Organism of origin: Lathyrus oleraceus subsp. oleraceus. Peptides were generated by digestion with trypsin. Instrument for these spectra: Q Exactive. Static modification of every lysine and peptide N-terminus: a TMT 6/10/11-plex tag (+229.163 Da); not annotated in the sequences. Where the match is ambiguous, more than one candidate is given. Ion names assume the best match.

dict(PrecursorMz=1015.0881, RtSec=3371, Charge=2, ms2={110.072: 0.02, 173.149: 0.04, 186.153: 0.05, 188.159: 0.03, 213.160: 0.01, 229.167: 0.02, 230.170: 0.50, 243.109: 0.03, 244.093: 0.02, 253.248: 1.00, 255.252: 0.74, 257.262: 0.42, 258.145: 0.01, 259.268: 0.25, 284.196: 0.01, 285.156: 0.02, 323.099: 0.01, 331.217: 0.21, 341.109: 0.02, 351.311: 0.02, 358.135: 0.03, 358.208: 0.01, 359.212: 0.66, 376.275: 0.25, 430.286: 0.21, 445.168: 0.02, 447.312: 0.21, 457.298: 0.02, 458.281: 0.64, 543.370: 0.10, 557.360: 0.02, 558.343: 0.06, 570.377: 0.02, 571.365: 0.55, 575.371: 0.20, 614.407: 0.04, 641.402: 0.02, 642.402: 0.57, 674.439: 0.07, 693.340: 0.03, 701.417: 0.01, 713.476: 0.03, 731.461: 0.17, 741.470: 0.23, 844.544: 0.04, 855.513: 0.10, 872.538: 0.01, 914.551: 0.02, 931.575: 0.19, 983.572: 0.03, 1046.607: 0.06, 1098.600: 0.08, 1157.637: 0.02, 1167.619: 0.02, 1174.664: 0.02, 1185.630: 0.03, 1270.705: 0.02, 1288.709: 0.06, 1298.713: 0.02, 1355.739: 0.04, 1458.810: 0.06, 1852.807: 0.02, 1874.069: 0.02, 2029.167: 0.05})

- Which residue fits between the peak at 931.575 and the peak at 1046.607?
  Gap: 115.032 | Match: aspartate (D) | Residue mass: 115.027

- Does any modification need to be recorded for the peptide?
  No modification to report.

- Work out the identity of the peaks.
  376.275  y1
447.312  y2
575.371  y3
674.439  y4
731.461  y5
844.544  y6
931.575  y7
1046.607  y8
1174.664  y9
1288.709  y10
1458.810  y12
359.212  b1
458.281  b2
571.365  b3
642.402  b4
741.470  b5
855.513  b6
983.572  b7
1098.600  b8
1185.630  b9
1298.713  b10
1355.739  b11
557.360  y3-H2O
558.343  y3-NH3
914.551  y7-NH3
1157.637  y9-NH3
1270.705  y10-H2O
1167.619  b9-H2O
331.217  a1
430.286  a2
543.370  a3
614.407  a4
713.476  a5
2029.167  precursor
213.160  internal VI
243.109  internal NQ
244.093  internal QD
258.145  internal SLG
284.196  internal VIA
285.156  internal AVN
358.135  internal NQD
445.168  internal NQDS
230.170  cleaved tag

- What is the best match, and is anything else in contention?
  EVIAVNQDSLGVQAK, 0.99